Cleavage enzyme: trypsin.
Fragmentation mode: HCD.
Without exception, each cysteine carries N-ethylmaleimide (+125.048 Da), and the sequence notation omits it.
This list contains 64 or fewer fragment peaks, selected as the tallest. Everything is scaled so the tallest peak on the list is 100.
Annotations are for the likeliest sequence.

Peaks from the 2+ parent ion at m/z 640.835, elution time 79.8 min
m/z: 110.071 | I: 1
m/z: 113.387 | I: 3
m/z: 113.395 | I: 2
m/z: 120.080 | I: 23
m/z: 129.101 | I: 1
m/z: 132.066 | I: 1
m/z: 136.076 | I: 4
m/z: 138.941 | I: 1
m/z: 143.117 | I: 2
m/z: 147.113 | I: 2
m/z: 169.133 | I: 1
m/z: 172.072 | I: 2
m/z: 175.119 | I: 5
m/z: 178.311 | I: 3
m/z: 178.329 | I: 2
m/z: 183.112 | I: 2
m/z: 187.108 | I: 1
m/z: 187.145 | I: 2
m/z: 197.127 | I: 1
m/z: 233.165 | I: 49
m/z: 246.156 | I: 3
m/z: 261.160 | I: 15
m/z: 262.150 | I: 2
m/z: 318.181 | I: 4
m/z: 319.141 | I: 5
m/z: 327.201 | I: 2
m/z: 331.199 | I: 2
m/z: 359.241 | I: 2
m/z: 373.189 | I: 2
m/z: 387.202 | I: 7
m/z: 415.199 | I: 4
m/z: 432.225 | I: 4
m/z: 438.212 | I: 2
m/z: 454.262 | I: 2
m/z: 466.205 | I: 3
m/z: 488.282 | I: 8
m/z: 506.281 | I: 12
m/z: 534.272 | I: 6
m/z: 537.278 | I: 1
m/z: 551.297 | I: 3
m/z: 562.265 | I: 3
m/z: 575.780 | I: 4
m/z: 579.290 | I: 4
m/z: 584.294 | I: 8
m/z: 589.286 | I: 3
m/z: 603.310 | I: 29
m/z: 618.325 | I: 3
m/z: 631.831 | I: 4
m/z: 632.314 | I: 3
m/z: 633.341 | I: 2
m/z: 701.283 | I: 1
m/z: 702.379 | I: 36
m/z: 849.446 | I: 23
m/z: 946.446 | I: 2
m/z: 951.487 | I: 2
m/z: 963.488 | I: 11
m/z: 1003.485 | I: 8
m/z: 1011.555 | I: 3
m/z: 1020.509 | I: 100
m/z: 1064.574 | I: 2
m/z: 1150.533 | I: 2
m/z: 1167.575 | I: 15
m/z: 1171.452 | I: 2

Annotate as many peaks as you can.
ion	m/z
imm F	120.08
int(GN)	172.07
y(1)	175.12
a(2)	233.17
y(2)	246.16
b(2)	261.16
b(3)	318.18
int(FGN)	319.14
y(3)	359.24
b(4)-NH3	415.20
b(4)	432.23
int(FGNF)	466.21
y(4)	488.28
a(5)	551.30
b(5)-NH3	562.27
y(10)-NH3^2	575.78
b(5)	579.29
y(10)^2	584.29
y(5)	603.31
p-H2O^2	631.83
y(6)	702.38
y(7)	849.45
y(8)	963.49
y(9)-NH3	1003.49
y(9)	1020.51
y(10)	1167.58

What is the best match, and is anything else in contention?
  LFGNFVDELAR, probability 0.99

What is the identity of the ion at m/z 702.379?
At m/z 702.379: y(6), corresponding to the last 6 residues (VDELAR), charge 1+.

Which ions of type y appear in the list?
y1, y2, y3, y4, y5, y6, y7, y8, y9 and y10.

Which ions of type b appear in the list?
b2, b3, b4 and b5.